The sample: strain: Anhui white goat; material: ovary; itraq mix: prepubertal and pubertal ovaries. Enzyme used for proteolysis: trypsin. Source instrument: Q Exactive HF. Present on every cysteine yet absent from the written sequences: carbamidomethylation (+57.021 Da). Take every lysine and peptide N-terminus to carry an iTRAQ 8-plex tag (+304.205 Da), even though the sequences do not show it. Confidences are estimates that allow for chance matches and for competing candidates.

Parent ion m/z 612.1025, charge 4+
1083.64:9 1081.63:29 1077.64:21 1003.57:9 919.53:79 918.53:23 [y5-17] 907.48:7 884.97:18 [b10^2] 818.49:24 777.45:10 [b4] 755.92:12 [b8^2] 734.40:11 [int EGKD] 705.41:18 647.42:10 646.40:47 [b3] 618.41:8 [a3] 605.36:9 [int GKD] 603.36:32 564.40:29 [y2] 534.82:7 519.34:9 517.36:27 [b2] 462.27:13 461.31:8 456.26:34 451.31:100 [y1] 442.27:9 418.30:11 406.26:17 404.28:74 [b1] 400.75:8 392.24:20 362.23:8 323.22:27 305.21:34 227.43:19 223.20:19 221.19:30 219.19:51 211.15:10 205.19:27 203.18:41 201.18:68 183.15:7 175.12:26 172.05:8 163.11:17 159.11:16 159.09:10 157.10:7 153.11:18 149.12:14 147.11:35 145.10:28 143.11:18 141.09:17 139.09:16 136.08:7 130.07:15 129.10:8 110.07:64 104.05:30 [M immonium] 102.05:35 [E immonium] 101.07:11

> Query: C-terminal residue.
K = lysine.

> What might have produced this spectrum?
1. VLEMEGKDEELIK (prob. 0.99)

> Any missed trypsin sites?
Missed sites: 1, after K7.